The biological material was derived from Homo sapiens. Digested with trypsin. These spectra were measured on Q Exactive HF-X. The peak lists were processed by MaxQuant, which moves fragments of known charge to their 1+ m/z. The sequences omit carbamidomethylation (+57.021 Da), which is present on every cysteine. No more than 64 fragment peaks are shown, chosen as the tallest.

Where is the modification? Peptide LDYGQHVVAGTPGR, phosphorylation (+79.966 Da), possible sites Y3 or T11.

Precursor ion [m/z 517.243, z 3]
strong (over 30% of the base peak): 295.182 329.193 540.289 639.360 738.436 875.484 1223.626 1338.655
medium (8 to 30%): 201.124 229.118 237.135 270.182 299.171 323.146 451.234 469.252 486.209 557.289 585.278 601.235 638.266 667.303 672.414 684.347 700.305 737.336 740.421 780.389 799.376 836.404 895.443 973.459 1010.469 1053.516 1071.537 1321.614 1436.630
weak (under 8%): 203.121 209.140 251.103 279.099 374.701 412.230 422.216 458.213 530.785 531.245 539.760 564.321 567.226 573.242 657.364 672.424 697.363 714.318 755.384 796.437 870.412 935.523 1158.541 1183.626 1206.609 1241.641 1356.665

y6 at 638.266, y7 at 737.336 and y8 at 836.404 can be explained by T11 but not by Y3. The modified site is T11, giving LDYGQHVVAGT(ph)PGR.

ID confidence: confident
Interpreted peaks: 201.124 a2, 209.140 internal HV-28, 229.118 b2, 237.135 internal HV, 251.103 internal DY-28, 270.182 internal VVA, 279.099 internal DY, 323.146 internal GQH, 329.193 y3, 412.230 y4-98, 422.216 internal GQHV, 469.252 y5-98, 486.209 internal YGQH, 530.785 y11-98^2, 540.289 y6-98, 567.226 y5, 638.266 y6, 639.360 y7-98, 714.318 b6, 737.336 y7, 836.404 y8, 875.484 y9-98, 973.459 y9, 1158.541 y11, 1223.626 y12-98, 1321.614 y12, 1338.655 y13-98, 1436.630 y13